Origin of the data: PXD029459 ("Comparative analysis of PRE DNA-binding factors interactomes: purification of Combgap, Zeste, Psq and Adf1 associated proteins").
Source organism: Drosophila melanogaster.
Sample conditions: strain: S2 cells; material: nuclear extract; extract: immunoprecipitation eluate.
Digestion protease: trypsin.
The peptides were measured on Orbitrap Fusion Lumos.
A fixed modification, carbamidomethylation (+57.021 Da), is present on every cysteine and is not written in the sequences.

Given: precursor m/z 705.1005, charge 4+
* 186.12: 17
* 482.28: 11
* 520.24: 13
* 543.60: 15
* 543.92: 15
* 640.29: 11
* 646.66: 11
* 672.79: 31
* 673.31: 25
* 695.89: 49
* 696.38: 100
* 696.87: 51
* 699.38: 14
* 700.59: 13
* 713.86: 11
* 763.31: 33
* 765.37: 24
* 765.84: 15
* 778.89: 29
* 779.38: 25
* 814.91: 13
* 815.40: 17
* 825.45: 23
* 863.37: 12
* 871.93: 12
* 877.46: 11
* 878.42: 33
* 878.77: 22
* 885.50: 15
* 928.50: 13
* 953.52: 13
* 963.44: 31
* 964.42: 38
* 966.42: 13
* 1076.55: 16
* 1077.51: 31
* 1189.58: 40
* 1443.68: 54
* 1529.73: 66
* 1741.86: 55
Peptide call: GKPNWEHLSDDLHVLITVEDTENR (very likely)
Modifications: none; Precursor mass error: -0.0 ppm; Explained intensity: 25%; Cleavages seen: 7 of 23; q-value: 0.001; Precursor neutral mass: 2816.373 Da
Labelled peaks: {"763.31": "y6", "963.44": "y8", "186.12": "b2", "640.29": "b11^2", "1529.73": "b13", "765.37": "b13^2", "543.60": "b14^3", "1741.86": "b15", "700.59": "p-18^4"}